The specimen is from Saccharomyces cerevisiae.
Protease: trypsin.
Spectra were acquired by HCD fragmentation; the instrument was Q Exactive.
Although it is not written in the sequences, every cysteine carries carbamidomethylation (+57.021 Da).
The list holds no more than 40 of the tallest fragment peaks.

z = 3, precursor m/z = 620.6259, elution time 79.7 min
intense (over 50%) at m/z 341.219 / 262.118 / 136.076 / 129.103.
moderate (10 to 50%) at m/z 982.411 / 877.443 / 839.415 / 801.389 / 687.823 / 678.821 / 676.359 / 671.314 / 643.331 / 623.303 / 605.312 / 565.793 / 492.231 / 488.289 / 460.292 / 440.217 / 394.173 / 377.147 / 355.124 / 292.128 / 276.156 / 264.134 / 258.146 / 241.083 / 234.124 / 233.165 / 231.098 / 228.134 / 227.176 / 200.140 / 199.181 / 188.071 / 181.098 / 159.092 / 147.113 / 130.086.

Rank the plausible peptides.
EENIEDYKYAITDEK
P(correct): 0.99

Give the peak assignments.
y1 147.11, y2 276.16, y4 492.23, y5 605.31, y6 676.36, y7 839.42, y9 2+ 565.79, y10 2+ 623.30, y11 2+ 687.82, y13 2+ 801.39, y1-H2O 129.10, y1-NH3 130.09, y2-H2O 258.15, y11-H2O 2+ 678.82, b2-H2O 241.08, b3-H2O 355.12, a2 231.10, internal-NI-CO 200.14, internal-NI 228.13, Y immonium 136.08

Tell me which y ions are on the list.
y1, y2, y4, y5, y6, y7, y9, y10, y11 and y13.

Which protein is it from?
Nucleolar complex protein 2 (NOC2, P39744), residues 215 to 229.

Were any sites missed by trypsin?
1: after K8.